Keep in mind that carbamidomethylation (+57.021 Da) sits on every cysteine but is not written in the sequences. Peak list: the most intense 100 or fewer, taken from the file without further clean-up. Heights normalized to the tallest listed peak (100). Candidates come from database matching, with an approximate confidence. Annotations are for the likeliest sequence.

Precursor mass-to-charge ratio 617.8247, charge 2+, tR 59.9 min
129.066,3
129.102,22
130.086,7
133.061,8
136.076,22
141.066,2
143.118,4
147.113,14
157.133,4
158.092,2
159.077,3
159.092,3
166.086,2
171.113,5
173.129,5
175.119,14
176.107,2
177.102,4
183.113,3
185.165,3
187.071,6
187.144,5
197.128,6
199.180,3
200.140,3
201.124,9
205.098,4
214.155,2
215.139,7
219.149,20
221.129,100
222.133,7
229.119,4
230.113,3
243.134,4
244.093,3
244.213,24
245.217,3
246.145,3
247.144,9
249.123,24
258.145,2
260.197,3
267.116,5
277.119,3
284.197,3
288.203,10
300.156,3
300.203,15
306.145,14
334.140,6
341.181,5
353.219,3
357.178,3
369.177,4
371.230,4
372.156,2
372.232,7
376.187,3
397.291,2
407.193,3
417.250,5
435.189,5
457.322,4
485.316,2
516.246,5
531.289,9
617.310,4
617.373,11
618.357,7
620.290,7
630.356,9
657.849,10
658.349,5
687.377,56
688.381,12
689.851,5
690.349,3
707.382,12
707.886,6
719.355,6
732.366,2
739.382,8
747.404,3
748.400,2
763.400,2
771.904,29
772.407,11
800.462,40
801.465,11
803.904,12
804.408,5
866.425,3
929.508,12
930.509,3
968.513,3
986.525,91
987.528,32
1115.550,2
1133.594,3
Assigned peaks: 175.119 y1 +R, 288.203 y2 +I, 417.250 y3 +E, 531.289 y4 +N, 630.356 y5 +V, 687.377 y6 +G, 800.462 y7 +L, 929.508 y8 +E, 986.525 y9 +G, 1133.594 y10 +F, 249.123 b2 +TF, 306.145 b3 +G, 435.189 b4 +E, 158.092 y1-NH3, 968.513 y9-H2O, 221.129 a2, 407.193 a4, 143.118 int. LG-CO, 159.077 int. GE-CO, 171.113 int. LG, 177.102 int. FG-CO, 187.071 int. GE, 205.098 int. FG, 215.139 int. EL-CO, 243.134 int. EL, 244.093 int. NE, 300.156 int. GEL, 334.140 int. FGE, 357.178 int. NEI, 222.133 a2 13C, 688.381 y6 13C, 801.465 y7 13C, 930.509 y8 13C, 987.528 y9 13C
Matches:
1) TFGELGVNEIR [confident, 99%]
PTMs: none; Chemical formula: C54H87N15O18; Monoisotopic mass: 1233.6354 Da; Explained intensity: 55%; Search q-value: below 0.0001; Organism: Entamoeba histolytica; Stretches of unproven order: none

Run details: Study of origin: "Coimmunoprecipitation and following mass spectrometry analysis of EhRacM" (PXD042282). The specimen is from Entamoeba histolytica HM-1:IMSS. Conditions of this sample: strain: HM-1:IMSS; material: trophozoites; genotype: HA-EhRacM overexpression; treatment: DSP crosslinking; medium: BIS medium; extract: anti-HA co-immunoprecipitation eluate. Protein cleavage by trypsin. The instrument used was Orbitrap Fusion Lumos.